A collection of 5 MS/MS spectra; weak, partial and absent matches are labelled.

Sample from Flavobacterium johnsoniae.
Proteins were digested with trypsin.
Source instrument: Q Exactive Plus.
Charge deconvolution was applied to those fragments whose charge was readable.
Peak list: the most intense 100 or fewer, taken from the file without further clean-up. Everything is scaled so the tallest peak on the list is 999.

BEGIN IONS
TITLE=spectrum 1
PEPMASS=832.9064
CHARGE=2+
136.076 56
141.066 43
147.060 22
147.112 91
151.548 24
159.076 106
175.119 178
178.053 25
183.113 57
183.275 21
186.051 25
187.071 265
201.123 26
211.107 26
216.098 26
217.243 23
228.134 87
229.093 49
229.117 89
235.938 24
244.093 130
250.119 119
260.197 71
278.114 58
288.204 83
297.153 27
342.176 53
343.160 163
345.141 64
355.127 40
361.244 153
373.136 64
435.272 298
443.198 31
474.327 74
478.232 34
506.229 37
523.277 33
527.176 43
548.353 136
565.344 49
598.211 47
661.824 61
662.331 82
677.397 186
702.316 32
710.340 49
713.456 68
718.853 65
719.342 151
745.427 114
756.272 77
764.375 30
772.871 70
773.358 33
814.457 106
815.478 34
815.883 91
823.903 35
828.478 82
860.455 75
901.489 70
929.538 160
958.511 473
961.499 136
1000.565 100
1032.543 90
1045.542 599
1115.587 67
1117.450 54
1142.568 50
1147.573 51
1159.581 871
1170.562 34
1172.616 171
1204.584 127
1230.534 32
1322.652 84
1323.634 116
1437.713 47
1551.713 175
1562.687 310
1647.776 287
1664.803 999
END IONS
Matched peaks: imm(Y) = 136.076; y1+ = 175.119; b2-NH3+ = 211.107; b2+ = 228.134; internal-YN-CO = 250.119; internal-YN = 278.114; y2+ = 288.204; b3+ = 343.160; y3+ = 435.272; a4+ = 478.232; b4+ = 506.229; y9++ = 523.277; y4+ = 548.353; y11++ = 661.824; y11++ 13C = 662.331; y5+ = 677.397; y12-H2O++ = 710.340; y12++ = 719.342; y6+ = 814.457; p-H2O++ = 823.903; y7+ = 901.489; y8+ = 958.511; y9+ = 1045.542; b10+ = 1117.450; y10-NH3+ = 1142.568; y10+ = 1159.581; b11+ = 1230.534; y11+ = 1322.652; y13+ = 1551.713; p+ = 1664.803
Suggested sequence: LNN(deam)YNSGSHEIFLR
Confidence in the match: favoured
Close rivals: LN(deam)NYNSGSHEIFLR [outside chance]

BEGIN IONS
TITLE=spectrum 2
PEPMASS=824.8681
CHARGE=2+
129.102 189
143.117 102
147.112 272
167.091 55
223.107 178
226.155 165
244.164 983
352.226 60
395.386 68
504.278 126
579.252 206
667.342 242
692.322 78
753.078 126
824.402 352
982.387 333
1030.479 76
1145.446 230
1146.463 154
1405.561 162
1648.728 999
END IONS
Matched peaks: y1-H2O+ = 129.102; y1+ = 147.112; y2-H2O+ = 226.155; y2+ = 244.164; y4+ = 504.278; y5+ = 667.342; b8+ = 982.387; y8+ = 1030.479; b9+ = 1145.446; b11+ = 1405.561; p+ = 1648.728
Suggested sequence: (cam)-SYSSHTFDYPYPK
Confidence in the match: outside chance
Close rivals: SYSSH(cam)TFDYPYPK [outside chance]

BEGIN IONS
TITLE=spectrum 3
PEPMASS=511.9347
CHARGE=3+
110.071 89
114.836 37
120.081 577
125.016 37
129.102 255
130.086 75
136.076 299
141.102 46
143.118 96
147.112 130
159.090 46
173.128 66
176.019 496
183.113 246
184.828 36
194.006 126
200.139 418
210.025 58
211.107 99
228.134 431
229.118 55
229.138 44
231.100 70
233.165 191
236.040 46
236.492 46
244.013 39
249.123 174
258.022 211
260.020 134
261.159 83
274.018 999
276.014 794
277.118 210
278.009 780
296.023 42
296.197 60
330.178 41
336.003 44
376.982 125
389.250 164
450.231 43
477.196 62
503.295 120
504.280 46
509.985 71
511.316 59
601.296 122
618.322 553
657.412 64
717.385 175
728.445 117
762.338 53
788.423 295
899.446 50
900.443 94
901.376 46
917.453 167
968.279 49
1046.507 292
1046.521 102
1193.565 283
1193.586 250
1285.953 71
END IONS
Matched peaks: imm(F) = 120.081; y1-H2O+ = 129.102; y1-NH3+ = 130.086; y1+ = 147.112; a2+ = 200.139; b2-NH3+ = 211.107; b2+ = 228.134; b2+ 13C = 229.138; y3+ = 389.250; y8-H2O++ = 450.231; internal-FEEA = 477.196; y4+ = 504.280; y5-NH3+ = 601.296; y5+ = 618.322; y6+ = 717.385; y7+ = 788.423; b8-NH3+ = 899.446; y8-NH3+ = 900.443; y8+ = 917.453; y9+ = 1046.507; y10+ = 1193.586
Suggested sequence: INIFEEAVNN(deam)NKK
Confidence in the match: uncertain
Close rivals: INIFEEAVN(deam)NNKK [uncertain]

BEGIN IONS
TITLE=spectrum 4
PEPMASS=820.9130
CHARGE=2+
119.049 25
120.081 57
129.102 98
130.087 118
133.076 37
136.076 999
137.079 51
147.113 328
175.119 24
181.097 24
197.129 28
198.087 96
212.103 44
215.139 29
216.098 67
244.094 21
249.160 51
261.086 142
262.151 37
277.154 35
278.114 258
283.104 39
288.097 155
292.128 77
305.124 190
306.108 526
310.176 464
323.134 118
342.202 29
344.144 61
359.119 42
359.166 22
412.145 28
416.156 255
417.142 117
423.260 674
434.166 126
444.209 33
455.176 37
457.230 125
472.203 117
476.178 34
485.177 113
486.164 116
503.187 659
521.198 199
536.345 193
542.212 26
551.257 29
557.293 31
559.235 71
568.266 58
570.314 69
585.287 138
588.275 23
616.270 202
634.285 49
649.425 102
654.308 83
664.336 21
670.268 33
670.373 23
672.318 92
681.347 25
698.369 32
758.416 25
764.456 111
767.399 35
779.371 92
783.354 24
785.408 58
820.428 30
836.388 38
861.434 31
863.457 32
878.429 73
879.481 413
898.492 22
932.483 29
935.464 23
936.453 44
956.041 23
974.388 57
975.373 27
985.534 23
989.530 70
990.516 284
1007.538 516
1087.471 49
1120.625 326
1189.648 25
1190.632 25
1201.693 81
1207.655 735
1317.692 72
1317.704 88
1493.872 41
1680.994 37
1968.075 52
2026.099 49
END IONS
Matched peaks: y1-H2O+ = 129.102; y1-NH3+ = 130.087; imm(Y) = 136.076; imm(Y) 13C = 137.079; y1+ = 147.113; internal-QS-H2O = 198.087; internal-QS = 216.098; internal-QD = 244.094; internal-LY-CO = 249.160; internal-LY = 277.154; a2+ = 278.114; b2-H2O+ = 288.097; internal-YQ = 292.128; b2+ = 306.108; y2+ = 310.176; internal-DLI = 342.202; internal-DDL = 344.144; internal-QDD = 359.119; b3-H2O+ = 416.156; b3-NH3+ = 417.142; y3+ = 423.260; b3+ = 434.166; internal-SLQD = 444.209; internal-DDLI = 457.230; internal-LQDD = 472.203; b4-H2O+ = 503.187; b4+ = 521.198; y4+ = 536.345; b5-H2O+ = 616.270; b5+ = 634.285; y5+ = 649.425; y6+ = 764.456; y7+ = 879.481; b8-H2O+ = 974.388; b8-NH3+ = 975.373; y8-H2O+ = 989.530; y8-NH3+ = 990.516; y8+ = 1007.538; b9-H2O+ = 1087.471; y9+ = 1120.625; y10-H2O+ = 1189.648; y10-NH3+ = 1190.632; y10+ = 1207.655; y11-H2O+ = 1317.704
Suggested sequence: (fo)-NYQSLQDDLILYK
Confidence in the match: probable
Modifications: formylation on the N-terminus
Error: +1.3 ppm
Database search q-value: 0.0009

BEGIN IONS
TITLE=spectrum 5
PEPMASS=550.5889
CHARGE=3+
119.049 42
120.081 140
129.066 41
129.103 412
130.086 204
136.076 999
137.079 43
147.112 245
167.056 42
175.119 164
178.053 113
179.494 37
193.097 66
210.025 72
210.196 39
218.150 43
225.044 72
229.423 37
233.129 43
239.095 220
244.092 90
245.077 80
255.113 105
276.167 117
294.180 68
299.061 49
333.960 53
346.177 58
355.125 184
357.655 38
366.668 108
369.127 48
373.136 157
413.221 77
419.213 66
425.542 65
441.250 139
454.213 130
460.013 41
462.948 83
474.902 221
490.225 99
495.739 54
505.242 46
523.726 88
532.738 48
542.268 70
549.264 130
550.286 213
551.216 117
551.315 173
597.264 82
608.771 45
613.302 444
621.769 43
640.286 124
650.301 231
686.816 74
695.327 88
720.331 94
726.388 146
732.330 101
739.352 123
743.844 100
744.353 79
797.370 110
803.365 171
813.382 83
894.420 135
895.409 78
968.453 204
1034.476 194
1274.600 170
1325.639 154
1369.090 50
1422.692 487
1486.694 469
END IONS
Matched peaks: imm(F) = 120.081; y1-H2O+ = 129.103; y1-NH3+ = 130.086; imm(Y) = 136.076; imm(Y) 13C = 137.079; y1+ = 147.112; a2+ = 233.129; y2+ = 294.180; y9+++ = 425.542; y3+ = 441.250; y4+ = 613.302; y10-NH3++ = 686.816; y10++ = 695.327; y11++ = 743.844; y9+ = 1274.600; y11+ = 1486.694
Suggested sequence: YPDHMKQHD(cam)FFK
Confidence in the match: uncertain
Close rivals: YPDH(cam)MKQHDFFK [outside chance]; YPDHMKQH(cam)DFFK [outside chance]